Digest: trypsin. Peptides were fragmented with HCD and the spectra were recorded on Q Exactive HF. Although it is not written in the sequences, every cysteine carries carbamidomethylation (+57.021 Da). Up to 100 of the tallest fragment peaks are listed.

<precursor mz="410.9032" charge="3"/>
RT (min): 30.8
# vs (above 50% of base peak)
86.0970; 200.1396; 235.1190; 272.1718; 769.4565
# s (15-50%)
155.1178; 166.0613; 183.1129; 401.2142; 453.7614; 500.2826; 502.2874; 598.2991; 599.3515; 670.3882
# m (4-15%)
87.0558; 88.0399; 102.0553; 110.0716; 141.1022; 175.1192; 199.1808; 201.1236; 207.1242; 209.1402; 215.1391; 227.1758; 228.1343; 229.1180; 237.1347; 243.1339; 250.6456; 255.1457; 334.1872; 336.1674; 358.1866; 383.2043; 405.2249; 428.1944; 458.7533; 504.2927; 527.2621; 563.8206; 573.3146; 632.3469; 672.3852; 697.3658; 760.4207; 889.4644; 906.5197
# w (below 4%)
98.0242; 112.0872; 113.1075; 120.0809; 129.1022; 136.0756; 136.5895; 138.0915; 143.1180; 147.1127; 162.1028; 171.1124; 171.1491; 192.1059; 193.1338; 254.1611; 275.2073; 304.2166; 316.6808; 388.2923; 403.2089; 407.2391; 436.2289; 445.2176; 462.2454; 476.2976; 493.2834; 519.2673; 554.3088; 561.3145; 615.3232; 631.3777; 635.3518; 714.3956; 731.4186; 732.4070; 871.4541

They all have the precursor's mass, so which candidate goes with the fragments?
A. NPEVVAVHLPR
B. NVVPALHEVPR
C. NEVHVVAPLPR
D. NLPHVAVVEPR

D, sequence NLPHVAVVEPR. b and y ion matches: 4 for A, 6 for B, 4 for C and 18 for D.

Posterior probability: 0.99
Labelled peaks: 200.1396 is a2 | 272.1718 is y2 | 235.1190 is internal PH | 86.0970 is Imm-L/I | 769.4565 is y7 | 670.3882 is y6 | 500.2826 is y4 | 502.2874 is y9²⁺ | 401.2142 is y3 | 453.7614 is y8²⁺ | 599.3515 is y5 | 110.0716 is Imm-H | 102.0553 is Imm-E | 334.1872 is internal PHV | 175.1192 is y1 | 207.1242 is internal PH-CO | 228.1343 is b2 | 237.1347 is internal HV | 87.0558 is a1 | 255.1457 is y2-NH3 | 209.1402 is internal HV-CO | 405.2249 is precursor-NH3³⁺ | 383.2043 is y3-H2O | 504.2927 is internal PHVAV | 906.5197 is y8 | 250.6456 is y4²⁺ | 632.3469 is b6 | 201.1236 is internal VE-CO | 229.1180 is internal VE | 493.2834 is y9-H2O²⁺ | 143.1180 is internal VA-CO | 731.4186 is b7 | 615.3232 is b6-NH3 | 112.0872 is Imm-R-NH3 | 192.1059 is y3-H2O²⁺ | 171.1124 is internal VA | 136.5895 is y2²⁺ | 714.3956 is b7-NH3 | 462.2454 is b4 | 407.2391 is b8-NH3²⁺ | 445.2176 is b4-NH3 | 316.6808 is b6²⁺ | 561.3145 is b5 | 254.1611 is y2-H2O